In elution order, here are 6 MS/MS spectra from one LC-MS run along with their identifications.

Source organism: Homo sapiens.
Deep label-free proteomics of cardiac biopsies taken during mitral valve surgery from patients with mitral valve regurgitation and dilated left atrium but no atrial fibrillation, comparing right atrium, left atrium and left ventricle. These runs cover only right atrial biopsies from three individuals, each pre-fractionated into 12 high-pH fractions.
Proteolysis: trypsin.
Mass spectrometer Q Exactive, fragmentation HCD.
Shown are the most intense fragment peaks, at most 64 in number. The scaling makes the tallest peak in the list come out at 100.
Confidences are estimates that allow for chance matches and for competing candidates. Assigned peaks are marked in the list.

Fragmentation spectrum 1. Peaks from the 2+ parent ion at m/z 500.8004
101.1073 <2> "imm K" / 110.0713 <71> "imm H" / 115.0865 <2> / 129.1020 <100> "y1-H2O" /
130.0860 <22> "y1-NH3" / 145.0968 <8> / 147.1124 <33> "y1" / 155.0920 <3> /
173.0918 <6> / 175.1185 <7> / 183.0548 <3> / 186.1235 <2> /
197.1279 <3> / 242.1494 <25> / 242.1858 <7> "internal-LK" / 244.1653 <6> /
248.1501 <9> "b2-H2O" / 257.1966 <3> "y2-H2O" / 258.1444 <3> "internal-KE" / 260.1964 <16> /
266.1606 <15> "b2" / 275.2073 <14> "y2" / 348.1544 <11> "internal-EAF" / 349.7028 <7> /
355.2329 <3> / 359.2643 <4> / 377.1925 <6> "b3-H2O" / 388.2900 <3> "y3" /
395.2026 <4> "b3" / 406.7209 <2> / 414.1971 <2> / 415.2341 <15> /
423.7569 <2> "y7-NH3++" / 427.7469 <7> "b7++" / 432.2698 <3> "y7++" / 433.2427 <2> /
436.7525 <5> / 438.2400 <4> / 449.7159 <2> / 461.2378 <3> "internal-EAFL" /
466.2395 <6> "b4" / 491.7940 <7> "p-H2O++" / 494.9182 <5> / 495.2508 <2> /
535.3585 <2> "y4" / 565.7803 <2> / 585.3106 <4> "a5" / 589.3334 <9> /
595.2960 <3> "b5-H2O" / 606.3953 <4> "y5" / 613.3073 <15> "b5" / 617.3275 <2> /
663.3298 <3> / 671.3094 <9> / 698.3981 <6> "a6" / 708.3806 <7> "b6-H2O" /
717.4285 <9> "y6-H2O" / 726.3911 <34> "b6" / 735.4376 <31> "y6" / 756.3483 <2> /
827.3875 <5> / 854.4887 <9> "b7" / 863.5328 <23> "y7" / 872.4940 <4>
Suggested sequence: HKEAFLKK
Confidence: confident, 99%
Molecular formula: C47H77N13O11
Bonds covered: 7 of 7
Observed mass: 999.586 Da
Residues the ladder does not order: none

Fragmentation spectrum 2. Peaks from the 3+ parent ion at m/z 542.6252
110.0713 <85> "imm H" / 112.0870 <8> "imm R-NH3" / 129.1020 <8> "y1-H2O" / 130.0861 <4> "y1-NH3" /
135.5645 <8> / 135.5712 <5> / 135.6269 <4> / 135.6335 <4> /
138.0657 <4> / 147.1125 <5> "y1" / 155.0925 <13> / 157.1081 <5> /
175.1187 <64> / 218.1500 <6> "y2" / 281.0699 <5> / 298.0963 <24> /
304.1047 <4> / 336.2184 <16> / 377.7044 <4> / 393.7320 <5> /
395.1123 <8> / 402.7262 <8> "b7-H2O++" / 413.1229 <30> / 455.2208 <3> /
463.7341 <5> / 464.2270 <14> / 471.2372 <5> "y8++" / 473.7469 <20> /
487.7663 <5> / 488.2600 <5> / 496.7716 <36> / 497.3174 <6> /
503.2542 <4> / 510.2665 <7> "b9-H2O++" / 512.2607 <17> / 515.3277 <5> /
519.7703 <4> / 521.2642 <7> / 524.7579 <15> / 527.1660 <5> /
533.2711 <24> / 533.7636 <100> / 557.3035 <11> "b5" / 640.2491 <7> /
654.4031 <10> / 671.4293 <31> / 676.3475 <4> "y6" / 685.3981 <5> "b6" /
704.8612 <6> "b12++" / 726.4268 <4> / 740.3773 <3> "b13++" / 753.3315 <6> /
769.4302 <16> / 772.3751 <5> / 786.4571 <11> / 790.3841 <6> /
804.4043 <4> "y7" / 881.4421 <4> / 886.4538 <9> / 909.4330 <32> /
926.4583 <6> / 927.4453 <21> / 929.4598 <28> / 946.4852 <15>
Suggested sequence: ARLTDKHQSIEEAK
Confidence: probable, 90%
Molecular formula: C68H116N22O24
Bonds covered: 6 of 13
Observed mass: 1624.854 Da
Residues the ladder does not order: A1-D5, S9-E12
Likely co-fragmented peptide: HC(cam)DNLLRR, 2+, precursor 542.28. Ions: y1 (175.1187) | b2 (298.0963) | b3 (413.1229) | b4 (527.1660) | b5 (640.2491) | y5 (671.4293) | b6 (753.3315) | y6 (786.4571) | b7 (909.4330) | y7 (946.4852)

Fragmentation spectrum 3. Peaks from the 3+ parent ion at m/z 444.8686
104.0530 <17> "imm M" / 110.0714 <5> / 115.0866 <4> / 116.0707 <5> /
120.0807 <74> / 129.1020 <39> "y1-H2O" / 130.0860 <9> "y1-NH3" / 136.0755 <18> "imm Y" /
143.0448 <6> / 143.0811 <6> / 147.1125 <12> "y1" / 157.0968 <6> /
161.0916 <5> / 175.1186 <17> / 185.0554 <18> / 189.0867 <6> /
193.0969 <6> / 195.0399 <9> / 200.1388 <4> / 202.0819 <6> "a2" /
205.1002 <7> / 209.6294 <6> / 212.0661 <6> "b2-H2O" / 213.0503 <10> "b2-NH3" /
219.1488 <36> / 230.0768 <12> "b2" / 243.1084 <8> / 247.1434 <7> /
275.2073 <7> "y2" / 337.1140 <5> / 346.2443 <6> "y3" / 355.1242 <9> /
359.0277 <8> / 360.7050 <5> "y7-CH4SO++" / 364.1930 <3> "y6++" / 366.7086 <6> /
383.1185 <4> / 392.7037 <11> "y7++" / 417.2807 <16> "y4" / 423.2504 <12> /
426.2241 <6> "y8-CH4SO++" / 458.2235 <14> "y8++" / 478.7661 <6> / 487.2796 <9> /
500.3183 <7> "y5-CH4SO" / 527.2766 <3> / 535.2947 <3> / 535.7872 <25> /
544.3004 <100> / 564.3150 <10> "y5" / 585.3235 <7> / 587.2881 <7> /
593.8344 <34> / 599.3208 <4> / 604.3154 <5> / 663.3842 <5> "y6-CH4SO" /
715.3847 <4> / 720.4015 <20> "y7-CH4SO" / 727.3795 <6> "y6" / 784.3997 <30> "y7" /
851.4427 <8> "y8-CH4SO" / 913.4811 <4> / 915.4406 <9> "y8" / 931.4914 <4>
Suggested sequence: DNSTMGYM(ox)AAKK
Confidence: confident, 99%
Molecular formula: C54H89N15O20S2
Bonds covered: 9 of 11
Observed mass: 1331.584 Da
Residues the ladder does not order: D1-N2, S3-T4

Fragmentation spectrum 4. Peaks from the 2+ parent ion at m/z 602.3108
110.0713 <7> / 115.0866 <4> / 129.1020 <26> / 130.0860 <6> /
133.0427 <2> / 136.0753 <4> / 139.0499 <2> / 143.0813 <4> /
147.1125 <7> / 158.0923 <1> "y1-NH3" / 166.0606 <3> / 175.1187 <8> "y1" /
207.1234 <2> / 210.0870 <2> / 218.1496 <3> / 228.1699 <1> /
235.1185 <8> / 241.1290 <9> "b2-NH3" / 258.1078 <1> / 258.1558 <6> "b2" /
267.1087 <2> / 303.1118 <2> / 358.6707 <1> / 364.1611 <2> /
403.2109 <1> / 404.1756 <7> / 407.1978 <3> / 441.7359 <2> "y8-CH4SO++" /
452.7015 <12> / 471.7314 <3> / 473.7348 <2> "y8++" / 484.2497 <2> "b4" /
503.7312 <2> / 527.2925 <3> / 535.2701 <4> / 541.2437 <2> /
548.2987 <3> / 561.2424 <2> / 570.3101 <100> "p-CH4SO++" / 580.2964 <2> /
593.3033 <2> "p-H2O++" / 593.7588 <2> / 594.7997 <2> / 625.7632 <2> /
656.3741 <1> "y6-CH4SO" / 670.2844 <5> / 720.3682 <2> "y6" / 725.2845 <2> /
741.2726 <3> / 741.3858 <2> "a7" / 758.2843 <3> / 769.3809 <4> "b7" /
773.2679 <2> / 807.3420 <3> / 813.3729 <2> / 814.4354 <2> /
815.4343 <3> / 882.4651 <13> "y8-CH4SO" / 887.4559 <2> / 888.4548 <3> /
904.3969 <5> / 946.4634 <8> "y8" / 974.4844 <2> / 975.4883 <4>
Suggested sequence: TRPEVGEM(ox)LR
Confidence: probable, 90%
Molecular formula: C49H86N16O17S
Bonds covered: 4 of 9
Observed mass: 1202.607 Da
Residues the ladder does not order: T1-R2, P3-E4, V5-E7, M8-L9

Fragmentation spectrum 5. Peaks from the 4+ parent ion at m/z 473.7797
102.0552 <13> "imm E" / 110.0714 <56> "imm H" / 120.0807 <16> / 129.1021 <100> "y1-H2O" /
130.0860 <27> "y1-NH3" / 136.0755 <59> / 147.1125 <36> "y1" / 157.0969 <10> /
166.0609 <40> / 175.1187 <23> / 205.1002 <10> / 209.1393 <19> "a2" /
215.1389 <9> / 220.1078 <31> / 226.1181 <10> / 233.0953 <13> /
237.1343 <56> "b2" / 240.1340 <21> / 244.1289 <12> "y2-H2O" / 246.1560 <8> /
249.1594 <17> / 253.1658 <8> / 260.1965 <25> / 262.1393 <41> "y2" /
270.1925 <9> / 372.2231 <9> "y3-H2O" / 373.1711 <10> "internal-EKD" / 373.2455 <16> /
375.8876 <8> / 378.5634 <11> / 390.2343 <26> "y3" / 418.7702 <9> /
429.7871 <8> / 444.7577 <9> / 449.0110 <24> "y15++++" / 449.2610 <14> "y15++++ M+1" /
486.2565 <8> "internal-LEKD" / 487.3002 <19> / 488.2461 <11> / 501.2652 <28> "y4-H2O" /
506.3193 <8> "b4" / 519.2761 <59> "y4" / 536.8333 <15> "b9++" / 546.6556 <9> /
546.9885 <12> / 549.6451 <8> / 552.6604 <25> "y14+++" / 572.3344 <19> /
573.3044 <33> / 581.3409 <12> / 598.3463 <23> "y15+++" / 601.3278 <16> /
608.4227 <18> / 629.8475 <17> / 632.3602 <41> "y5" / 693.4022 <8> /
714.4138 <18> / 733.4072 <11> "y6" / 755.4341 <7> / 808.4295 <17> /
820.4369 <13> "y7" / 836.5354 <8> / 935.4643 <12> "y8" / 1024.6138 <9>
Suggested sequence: VHLRPLKLDSTLEKDK
Confidence: confident, 99%
Molecular formula: C84H146N24O25
Bonds covered: 11 of 15
Observed mass: 1891.090 Da
Residues the ladder does not order: L3-R4, P5-L8

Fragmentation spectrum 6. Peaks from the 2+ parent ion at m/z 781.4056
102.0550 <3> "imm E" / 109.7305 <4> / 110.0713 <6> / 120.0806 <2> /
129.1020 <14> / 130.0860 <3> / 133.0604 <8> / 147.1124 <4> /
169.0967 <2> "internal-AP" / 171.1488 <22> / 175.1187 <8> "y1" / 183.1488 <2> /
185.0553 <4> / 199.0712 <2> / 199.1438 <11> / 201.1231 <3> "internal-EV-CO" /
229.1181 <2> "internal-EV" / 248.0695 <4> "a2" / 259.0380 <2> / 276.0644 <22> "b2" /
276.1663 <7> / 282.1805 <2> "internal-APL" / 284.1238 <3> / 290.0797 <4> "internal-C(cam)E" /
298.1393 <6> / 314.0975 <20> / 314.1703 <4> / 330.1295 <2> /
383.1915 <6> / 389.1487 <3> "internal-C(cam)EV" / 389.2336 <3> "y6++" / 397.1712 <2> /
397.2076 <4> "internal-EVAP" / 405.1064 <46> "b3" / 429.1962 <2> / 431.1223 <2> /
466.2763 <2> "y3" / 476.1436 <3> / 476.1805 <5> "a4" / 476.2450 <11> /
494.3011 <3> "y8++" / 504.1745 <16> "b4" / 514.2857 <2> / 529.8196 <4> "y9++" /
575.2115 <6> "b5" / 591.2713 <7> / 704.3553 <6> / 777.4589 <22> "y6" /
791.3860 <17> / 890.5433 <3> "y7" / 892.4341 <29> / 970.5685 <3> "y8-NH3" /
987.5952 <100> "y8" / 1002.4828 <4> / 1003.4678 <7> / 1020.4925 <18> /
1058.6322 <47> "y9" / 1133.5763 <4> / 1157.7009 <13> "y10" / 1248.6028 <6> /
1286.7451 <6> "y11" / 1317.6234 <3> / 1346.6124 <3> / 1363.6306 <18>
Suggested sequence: DC(cam)EVAPLPTIYKR
Confidence: confident, 99%
Molecular formula: C69H112N18O21S
Bonds covered: 8 of 12
Observed mass: 1560.797 Da
Residues the ladder does not order: D1-C2, P8-I10, Y11-K12